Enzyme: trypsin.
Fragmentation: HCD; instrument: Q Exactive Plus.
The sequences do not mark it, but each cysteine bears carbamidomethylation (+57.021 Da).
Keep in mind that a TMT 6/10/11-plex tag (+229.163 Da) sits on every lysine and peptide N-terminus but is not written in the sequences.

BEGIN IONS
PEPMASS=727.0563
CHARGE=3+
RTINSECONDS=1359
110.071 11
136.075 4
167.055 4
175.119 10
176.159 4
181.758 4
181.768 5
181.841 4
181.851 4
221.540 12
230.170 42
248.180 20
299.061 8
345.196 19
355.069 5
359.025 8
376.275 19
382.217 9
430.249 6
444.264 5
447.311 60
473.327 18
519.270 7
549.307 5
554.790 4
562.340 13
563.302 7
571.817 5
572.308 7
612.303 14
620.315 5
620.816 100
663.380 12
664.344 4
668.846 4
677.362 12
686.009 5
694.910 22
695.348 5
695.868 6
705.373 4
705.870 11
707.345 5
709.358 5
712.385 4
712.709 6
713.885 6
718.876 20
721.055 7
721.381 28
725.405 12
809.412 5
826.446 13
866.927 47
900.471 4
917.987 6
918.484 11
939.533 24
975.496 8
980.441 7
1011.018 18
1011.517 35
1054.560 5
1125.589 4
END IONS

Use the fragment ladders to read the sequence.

Precursor at m/z 727.0563 and 3+, hence neutral mass 2178.147 Da.

Start at 19.018 (water plus a proton) and follow the y series from the C-terminus:
y1 376.275: +357.257 = K(+229.16)
y2 447.311: +71.036 = A
y3 562.340: +115.029 = D
y4 725.405: +163.065 = Y
y5 826.446: +101.041 = T
y6 939.533: +113.087 = L/I
Intact peptide (MH+) less the final y ion: 1239.62 = an unresolved gap

b series, read from the N-terminus, starting from a proton (1.007):
b1 345.196: +344.189 = D with the terminal +229.16
b2 444.264: +99.068 = V
b 1054.560: +610.296 = an unresolved gap
b 1125.589: +71.029 = A

b 1125.589 plus y 939.533 differs from the neutral mass plus two protons by 115.04 = D

Combined: DV[gap 610.296]ADLTYDAK. These steps give only the mass of each gap. Any L could be I.

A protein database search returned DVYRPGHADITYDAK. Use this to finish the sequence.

- YRPGH: calculated 610.298, observed 610.296
The whole peptide comes to 2178.148 Da, against 2178.147 measured.

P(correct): 99%
Explained peaks: 110.071: imm(H); 136.075: imm(Y); 230.170: whole tag; 345.196: b(1)+; 376.275: y(1)+; 382.217: b(4)++; 444.264: b(2)+; 447.311: y(2)+; 519.270: b(7)-NH3++; 554.790: b(8)-NH3++; 562.340: y(3)+; 563.302: b(8)++; 612.303: b(9)-NH3++; 620.816: b(9)++; 668.846: b(10)-NH3++; 677.362: b(10)++; 718.876: b(11)-H2O++; 721.055: prec-H2O+++; 721.381: prec-NH3+++; 725.405: y(4)+; 809.412: b(12)++; 826.446: y(5)+; 866.927: b(13)++; 900.471: b(6)-NH3+; 917.987: y(14)++; 918.484: y(14)++ M+1; 939.533: y(6)+; 1054.560: b(7)+; 1125.589: b(8)+